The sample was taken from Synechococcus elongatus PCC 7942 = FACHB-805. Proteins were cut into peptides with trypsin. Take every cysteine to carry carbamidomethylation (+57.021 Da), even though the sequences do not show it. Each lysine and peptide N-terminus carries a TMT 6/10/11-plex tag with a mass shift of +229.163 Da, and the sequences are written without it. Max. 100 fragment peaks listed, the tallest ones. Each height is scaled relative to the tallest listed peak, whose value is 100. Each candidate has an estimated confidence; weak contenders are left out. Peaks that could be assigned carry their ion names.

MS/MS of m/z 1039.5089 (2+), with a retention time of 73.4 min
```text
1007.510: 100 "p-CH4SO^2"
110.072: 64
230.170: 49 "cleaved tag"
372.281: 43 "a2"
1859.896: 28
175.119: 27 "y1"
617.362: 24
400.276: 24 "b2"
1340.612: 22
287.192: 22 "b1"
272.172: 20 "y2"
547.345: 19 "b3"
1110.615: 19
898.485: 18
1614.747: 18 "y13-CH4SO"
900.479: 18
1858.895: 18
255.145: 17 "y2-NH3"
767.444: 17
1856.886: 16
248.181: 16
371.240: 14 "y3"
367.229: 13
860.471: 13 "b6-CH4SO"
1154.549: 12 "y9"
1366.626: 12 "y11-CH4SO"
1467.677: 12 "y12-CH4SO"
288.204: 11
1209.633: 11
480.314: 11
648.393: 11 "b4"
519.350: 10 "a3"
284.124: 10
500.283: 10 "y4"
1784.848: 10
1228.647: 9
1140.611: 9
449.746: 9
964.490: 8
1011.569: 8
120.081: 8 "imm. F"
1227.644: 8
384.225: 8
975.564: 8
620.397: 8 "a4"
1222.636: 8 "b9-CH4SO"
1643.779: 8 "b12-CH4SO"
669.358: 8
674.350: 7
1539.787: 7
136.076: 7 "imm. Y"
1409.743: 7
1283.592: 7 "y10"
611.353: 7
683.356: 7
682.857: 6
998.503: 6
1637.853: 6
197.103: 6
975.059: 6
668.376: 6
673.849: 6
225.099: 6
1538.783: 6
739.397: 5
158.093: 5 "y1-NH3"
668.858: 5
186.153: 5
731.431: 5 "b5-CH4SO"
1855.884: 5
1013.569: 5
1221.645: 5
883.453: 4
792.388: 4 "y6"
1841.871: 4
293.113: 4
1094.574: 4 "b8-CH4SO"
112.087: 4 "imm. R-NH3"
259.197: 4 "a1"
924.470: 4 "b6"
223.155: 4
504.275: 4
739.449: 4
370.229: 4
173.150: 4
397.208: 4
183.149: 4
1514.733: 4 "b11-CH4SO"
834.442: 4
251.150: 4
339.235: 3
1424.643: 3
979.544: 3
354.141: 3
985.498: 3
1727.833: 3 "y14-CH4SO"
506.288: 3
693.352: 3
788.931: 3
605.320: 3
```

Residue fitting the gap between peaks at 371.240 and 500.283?
Measured gap 129.043 versus residue mass 129.043: a match to glutamate (E).

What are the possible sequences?
1. GIFTM[Oxidation]EFSQYEEVPR (confident, 99%)
Likely co-fragmented peptide: HLMGVMIESHLVEGNQPIPADLSELR (3+), giving y2 288.204, b2 480.314, y4 504.275, b3 611.353, y5 617.362, b4 668.376, b5 767.444, b6 898.485, y8 900.479, b7 1011.569, y9 1013.569, y10 1110.615, b8 1140.611, b9 1227.644, y13 1409.743, y14 1538.783, y15 1637.853